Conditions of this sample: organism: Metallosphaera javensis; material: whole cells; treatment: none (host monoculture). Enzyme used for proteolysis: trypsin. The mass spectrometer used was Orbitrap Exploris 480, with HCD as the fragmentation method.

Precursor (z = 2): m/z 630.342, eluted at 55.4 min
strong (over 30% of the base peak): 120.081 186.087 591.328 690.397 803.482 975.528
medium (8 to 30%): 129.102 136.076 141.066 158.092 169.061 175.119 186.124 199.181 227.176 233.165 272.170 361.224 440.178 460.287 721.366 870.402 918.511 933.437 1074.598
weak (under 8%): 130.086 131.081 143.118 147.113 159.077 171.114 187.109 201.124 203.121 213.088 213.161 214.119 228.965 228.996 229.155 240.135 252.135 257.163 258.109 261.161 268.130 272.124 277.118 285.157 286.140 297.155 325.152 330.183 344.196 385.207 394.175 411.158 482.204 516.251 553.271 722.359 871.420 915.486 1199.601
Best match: ANVGDLVMVSVR
Probability correct: 99%
Elemental formula: C53H94N16O17S; Calculated mass: 1258.6704 Da; Matched intensity: 64%; Backbone bonds with an ion: 9 of 11; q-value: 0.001
Fragment ions: 158.09 [a2]; 169.06 [b2-17]; 175.12 [y1]; 186.09 [b2]; 186.12 [int(NV-28)]; 187.11 [int(VS)]; 213.16 [int(LV)]; 214.12 [int(NV)]; 257.16 [a3]; 268.13 [b3-17]; 272.12 [int(VGD)]; 285.16 [b3]; 286.14 [int(GDL)]; 325.15 [b4-17]; 330.18 [int(VMV)]; 344.20 [y3-17]; 361.22 [y3]; 385.21 [int(VGDL)]; 440.18 [b5-17]; 460.29 [y4]; 591.33 [y5]; 690.40 [y6]; 803.48 [y7]; 918.51 [y8]; 975.53 [y9]; 1074.60 [y10]